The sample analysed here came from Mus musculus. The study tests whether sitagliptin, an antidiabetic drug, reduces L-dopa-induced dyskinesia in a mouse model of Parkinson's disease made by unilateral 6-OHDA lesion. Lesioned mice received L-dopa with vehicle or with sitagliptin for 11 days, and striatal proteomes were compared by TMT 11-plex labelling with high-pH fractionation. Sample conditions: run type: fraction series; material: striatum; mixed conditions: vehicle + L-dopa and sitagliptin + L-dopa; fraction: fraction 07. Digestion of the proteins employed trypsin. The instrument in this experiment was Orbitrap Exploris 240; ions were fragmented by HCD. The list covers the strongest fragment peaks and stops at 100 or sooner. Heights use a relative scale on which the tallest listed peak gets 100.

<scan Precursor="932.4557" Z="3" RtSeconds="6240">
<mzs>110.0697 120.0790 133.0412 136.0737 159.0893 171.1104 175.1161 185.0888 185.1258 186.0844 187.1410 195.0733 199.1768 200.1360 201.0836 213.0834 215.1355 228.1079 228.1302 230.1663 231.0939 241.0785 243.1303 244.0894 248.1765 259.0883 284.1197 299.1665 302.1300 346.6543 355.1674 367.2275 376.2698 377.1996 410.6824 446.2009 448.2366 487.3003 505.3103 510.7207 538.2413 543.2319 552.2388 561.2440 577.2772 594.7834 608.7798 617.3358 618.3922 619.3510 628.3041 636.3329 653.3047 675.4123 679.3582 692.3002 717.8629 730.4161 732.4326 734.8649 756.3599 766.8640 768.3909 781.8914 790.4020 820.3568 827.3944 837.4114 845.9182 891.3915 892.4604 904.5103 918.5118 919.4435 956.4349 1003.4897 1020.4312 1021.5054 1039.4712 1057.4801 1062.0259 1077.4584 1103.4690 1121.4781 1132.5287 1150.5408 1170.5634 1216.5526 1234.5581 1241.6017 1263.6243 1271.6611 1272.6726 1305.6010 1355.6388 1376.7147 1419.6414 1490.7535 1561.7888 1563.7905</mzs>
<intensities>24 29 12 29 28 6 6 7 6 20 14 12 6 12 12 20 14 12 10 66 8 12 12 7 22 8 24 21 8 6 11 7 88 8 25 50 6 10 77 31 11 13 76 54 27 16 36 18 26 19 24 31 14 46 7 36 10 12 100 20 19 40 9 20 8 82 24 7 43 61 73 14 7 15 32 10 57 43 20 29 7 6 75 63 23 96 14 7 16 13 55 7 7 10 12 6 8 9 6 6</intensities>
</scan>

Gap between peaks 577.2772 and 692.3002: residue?
Observed 115.0230, residue mass 115.0269, matched to aspartate (D).

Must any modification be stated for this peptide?
Yes. What should be reported: a TMT 6/10/11-plex tag on the N-terminus, oxidation on M1, carbamidomethylation on C16 and a TMT 6/10/11-plex tag on K21.

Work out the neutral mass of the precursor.
Multiplying (m/z − 1.00728) by 3 gives a neutral mass of 2794.345 Da.

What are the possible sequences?
[TMT6plex]-M[Oxidation]AEDQAETIANLIEEC[Carbamidomethyl]GGLEK[TMT6plex] [99%]

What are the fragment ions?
[(732.4326, "y5"), (1150.5408, "y8"), (376.2698, "y1"), (820.3568, "b5"), (505.3103, "y2"), (1103.4690, "b8-H2O"), (892.4604, "y6"), (230.1663, "tag ion"), (1121.4781, "b8"), (891.3915, "b6"), (1020.4312, "b7"), (1263.6243, "y9"), (675.4123, "y4"), (1021.5054, "y7"), (692.3002, "b4"), (956.4349, "b7-CH4SO"), (1057.4801, "b8-CH4SO"), (577.2772, "b3"), (618.3922, "y3"), (284.1197, "int AET-H2O"), (827.3944, "b6-CH4SO"), (628.3041, "b4-CH4SO"), (1132.5287, "y8-H2O"), (299.1665, "int IAN"), (213.0834, "int ET-H2O"), (186.0844, "int AN"), (756.3599, "b5-CH4SO"), (1234.5581, "b9"), (1170.5634, "b9-CH4SO"), (187.1410, "int TI-CO"), (215.1355, "int TI"), (1241.6017, "b10-CH4SO"), (200.1360, "int NL-CO"), (241.0785, "int EE-H2O"), (133.0412, "immonium C(cam)"), (243.1303, "int IE"), (1355.6388, "b11-CH4SO"), (201.0836, "int AE"), (1305.6010, "b10"), (487.3003, "y2-H2O"), (1003.4897, "y7-H2O"), (228.1302, "int NL"), (1490.7535, "y11"), (377.1996, "b1"), (259.0883, "int EE"), (1419.6414, "b11"), (302.1300, "int AET"), (231.0939, "int ET"), (1216.5526, "b9-H2O"), (244.0894, "int DQ"), (1376.7147, "y10"), (448.2366, "b2"), (185.1258, "int IA"), (1561.7888, "y12"), (171.1104, "int GL")]

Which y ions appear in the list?
y1, y2, y3, y4, y5, y6, y7, y8, y9, y10, y11 and y12.

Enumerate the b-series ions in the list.
b1, b2, b3, b4, b5, b6, b7, b8, b9, b10 and b11.